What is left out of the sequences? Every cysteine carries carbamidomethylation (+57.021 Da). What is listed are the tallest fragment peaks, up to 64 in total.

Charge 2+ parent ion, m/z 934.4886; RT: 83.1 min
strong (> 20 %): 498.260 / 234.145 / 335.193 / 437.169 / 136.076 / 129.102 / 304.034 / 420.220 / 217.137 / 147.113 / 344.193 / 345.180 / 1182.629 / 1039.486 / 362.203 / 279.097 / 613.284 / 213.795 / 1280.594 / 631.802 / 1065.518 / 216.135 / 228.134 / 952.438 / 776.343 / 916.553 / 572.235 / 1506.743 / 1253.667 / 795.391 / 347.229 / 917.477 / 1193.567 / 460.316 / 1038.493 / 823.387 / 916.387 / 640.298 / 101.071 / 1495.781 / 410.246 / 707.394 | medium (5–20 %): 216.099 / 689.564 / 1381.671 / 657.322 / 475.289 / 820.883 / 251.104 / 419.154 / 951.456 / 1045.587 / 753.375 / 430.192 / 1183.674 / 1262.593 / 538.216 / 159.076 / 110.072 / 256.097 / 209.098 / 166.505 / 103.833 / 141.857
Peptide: MIQNQAHELQSLIQSK
Assignment confidence: firm, 99%
Formula: C79H134N24O26S; Calculated mass: 1866.9622 Da; Error: +0.2 ppm; Bond coverage: 12 of 15; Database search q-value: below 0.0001; Protein: ATP-binding protein-ATPase (flhG, A0AAI8QG31); Species: Helicobacter cinaedi; Measured neutral mass: 1866.963 Da
Fragment annotation: imm Q at 101.071; imm H at 110.072; y1-H2O at 129.102; y1 at 147.113; y2-H2O at 216.135; a2 at 217.137; y2 at 234.145; y3-H2O at 344.193; y3-NH3 at 345.180; y3 at 362.203; y4 at 475.289; b11-H2O(2+) at 631.802; a7 at 795.391; b7 at 823.387; y8 at 916.553; b8 at 952.438; y9 at 1045.587; b9 at 1065.518; y10 at 1182.629; b10 at 1193.567; y11 at 1253.667; b11-H2O at 1262.593; b11 at 1280.594; y13 at 1495.781; b13 at 1506.743

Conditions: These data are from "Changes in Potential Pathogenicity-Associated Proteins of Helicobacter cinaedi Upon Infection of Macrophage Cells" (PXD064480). The sample under study is from Helicobacter cinaedi CCUG 18818 = ATCC BAA-847. Digest: trypsin. Mass spectrometer used: Q Exactive HF.